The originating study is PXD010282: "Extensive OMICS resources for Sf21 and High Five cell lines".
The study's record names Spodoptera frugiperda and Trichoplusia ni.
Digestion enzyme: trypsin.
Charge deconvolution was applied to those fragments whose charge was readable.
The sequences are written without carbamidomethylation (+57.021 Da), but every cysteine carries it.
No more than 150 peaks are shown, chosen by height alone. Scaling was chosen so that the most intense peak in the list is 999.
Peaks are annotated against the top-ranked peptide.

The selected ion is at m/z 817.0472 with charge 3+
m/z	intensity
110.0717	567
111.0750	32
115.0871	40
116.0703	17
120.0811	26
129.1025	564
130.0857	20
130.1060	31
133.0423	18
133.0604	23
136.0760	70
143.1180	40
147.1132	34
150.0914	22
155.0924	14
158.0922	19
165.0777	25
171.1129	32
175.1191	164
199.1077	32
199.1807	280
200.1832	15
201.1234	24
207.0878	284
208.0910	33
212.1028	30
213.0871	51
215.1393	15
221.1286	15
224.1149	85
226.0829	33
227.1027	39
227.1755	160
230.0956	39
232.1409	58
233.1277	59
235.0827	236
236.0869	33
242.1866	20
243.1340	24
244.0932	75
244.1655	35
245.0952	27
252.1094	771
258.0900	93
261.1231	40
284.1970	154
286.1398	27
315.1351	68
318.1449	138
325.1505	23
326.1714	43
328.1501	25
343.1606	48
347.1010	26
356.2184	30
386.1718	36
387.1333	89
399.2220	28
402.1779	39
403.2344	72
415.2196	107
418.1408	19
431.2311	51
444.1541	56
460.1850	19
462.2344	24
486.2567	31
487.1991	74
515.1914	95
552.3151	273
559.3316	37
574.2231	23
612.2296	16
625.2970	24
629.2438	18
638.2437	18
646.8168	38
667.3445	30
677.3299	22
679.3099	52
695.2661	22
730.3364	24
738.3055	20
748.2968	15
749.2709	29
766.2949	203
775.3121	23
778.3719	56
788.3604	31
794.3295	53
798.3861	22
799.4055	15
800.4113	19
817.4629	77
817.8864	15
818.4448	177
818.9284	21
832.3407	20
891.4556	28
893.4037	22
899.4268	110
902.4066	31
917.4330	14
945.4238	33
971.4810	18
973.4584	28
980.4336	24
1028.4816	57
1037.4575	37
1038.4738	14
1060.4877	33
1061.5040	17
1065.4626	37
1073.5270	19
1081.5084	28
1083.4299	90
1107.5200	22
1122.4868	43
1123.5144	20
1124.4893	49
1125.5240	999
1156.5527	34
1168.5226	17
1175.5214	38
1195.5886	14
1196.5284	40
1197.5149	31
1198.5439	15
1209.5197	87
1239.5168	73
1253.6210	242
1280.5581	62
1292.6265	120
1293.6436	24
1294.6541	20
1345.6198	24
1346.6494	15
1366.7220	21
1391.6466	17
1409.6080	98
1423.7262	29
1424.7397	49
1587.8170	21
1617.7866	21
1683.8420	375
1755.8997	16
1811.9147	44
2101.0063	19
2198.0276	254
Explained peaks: 1125.5240 (y9), 252.1094 (b2), 110.0717 (H immonium), 1683.8420 (y14), 552.3151 (y4), 2198.0276 (y19), 1253.6210 (y10), 235.0827 (b2-17), 766.2949 (b7), 175.1191 (y1), 318.1449 (int(PYG)), 899.4268 (y7), 515.1914 (int(PCEGA)), 258.0900 (int(PC)), 1083.4299 (b10), 387.1333 (int(PCE)), 224.1149 (a2), 136.0760 (Y immonium), 233.1277 (int(PY-28)), 1028.4816 (y8), 444.1541 (int(PCEG)), 431.2311 (int(PYGI)), 1424.7397 (y12 isotope), 1811.9147 (y16), 143.1180 (int(GI-28)), 261.1231 (int(PY)), 230.0956 (int(PC-28)), 227.1027 (int(PE)), 236.0869 (b2-17 isotope), 111.0750 (H immonium isotope), 171.1129 (int(GI)), 199.1077 (int(PE-28)), 212.1028 (int(NP)), 667.3445 (y5), 1423.7262 (y12), 749.2709 (b7-17), 347.1010 (int(CEG)), 328.1501 (int(PET)), 1107.5200 (y9-18), 798.3861 (y6), 242.1866 (int(IK)), 418.1408 (int(CEGA)), 158.0922 (y1-17), 133.0423 (C(cam) immonium)
Likeliest peptide: HNPCEGAPYGIKPETMDTYIR
Probability correct: 99%
Elemental formula: C106H161N29O34S2
Mass error: -0.2 ppm
Matched intensity: 54%
Cleavages seen: 13 of 20
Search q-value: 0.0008
Neutral mass: 2448.120 Da
Residues the ladder does not order: H1-N2, P3-E5, G6-A7, P8-Y9, T18-I20